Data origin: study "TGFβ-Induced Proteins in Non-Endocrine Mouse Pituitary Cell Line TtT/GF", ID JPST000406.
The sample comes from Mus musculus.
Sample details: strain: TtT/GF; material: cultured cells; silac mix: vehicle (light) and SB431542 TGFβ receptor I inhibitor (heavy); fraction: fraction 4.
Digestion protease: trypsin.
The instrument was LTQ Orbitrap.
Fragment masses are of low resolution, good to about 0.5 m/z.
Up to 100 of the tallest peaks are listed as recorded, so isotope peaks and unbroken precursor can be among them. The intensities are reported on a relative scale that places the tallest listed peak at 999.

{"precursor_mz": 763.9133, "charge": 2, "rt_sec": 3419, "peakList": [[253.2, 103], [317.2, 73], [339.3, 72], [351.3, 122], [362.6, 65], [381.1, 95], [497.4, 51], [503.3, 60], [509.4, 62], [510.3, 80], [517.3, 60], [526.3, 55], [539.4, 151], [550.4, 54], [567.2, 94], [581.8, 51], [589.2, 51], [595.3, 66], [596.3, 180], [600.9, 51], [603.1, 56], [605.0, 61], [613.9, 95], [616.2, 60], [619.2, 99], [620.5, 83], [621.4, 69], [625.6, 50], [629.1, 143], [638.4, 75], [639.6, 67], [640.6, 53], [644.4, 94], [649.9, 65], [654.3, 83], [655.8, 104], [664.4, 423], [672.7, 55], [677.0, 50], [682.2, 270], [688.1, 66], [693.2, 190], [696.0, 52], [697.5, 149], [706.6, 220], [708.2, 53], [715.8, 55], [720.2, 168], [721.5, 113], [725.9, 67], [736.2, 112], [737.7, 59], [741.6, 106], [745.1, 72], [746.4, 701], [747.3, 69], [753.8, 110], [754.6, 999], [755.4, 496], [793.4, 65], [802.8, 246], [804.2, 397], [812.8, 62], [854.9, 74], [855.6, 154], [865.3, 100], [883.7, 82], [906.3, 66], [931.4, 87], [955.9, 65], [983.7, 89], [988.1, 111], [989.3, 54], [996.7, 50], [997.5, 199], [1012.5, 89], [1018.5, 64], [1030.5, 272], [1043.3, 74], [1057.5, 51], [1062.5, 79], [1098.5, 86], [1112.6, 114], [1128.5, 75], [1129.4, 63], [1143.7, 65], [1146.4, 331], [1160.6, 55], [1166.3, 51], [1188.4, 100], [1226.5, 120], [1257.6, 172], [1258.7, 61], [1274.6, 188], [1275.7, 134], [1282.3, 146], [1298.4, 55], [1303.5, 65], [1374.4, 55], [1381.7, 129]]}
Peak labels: 339.3 is y3; 509.4 is y5; 596.3 is y6; 1030.5 is y10; 1257.6 is y12; 497.4 is b5; 644.4 is b6; 931.4 is b9; 1018.5 is b10; 1012.5 is y10-H2O; 253.2 is b3-NH3; 381.1 is b4-NH3; 1057.5 is b11-H2O; 1160.6 is a12; 1258.7 is y12+i
Likeliest peptide: AVVQVFEGTSGIDAK[Label:13C(6)] [0.99]
Mods: a heavy SILAC label on K15; Elemental formula: C61[13C]6H109N17O23; Mass error: +2.4 ppm; Share of listed intensity explained: 12%; Bond coverage: 6 of 14; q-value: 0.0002; Organism: Mus musculus; Neutral mass: 1525.812 Da; Residues whose order the peaks leave open: A1-V3, Q4-V5, E7-T9, G11-I12, D13-K15